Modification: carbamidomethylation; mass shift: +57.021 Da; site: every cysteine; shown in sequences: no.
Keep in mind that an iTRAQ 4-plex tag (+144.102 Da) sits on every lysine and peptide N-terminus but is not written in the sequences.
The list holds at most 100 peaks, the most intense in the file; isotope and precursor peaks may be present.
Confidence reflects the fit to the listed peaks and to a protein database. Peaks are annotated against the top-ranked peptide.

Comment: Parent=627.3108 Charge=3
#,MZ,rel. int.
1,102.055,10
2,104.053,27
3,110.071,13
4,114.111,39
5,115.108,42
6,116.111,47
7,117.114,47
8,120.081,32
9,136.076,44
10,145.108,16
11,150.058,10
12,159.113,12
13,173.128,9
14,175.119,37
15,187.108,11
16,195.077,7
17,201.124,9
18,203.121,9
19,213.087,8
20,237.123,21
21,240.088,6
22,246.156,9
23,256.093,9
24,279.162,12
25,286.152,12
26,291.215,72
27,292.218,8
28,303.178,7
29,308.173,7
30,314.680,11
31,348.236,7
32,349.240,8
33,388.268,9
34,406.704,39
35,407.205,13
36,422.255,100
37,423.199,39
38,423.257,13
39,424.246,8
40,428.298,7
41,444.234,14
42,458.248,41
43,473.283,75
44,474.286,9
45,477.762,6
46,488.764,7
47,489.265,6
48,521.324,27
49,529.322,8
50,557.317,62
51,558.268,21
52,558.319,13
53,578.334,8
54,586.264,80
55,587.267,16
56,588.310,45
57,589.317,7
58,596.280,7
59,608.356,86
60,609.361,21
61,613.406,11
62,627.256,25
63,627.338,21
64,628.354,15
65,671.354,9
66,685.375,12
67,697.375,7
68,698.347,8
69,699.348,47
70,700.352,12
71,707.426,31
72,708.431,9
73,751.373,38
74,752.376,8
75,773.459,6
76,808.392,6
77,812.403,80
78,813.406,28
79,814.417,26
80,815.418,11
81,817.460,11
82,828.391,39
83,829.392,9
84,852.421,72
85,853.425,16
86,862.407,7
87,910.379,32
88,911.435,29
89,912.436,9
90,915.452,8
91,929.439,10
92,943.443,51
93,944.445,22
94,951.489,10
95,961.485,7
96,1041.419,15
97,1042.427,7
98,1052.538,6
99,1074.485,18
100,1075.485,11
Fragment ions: 175.119 y1 | 303.178 y2 | 473.283 y4 | 588.310 y5 | 751.373 y6 | 852.421 y7 | 951.489 y8 | 1052.538 y9 | 308.173 b1 | 423.199 b2 | 586.264 b3 | 699.348 b4 | 828.391 b5 | 929.439 b6 | 286.152 y2-NH3 | 911.435 b6-H2O | 558.268 a3 | 671.354 a4 | 102.055 E immonium | 136.076 Y immonium | 145.108 tag ion | 114.111 tag reporter | 115.108 tag reporter | 116.111 tag reporter | 117.114 tag reporter | 474.286 y4 M+1 | 587.267 b3 M+1 | 589.317 y5 M+1 | 700.352 b4 M+1 | 752.376 y6 M+1 | 829.392 b5 M+1 | 853.425 y7 M+1 | 912.436 b6-H2O M+1
Potential peptides:
1) YDYIETVTYDGIQR [0.99]
PTMs: only the fixed ones
Mass error: -0.8 ppm
Matched intensity: 41%
Cleavages seen: 12 of 13
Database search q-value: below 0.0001
From protein: Low-density lipoprotein receptor-related protein 2 (Lrp2, A2ARV4)
Position in protein: 577-590
Neutral mass: 1878.911 Da

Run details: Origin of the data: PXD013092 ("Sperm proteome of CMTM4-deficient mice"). Organism(s): Mus musculus. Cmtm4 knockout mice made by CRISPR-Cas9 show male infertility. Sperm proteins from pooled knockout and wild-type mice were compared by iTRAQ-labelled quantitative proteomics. The sample: material: sperm; itraq mix: Cmtm4 knockout and wild type. Enzymatic digestion was performed using trypsin. Instrument | Q Exactive.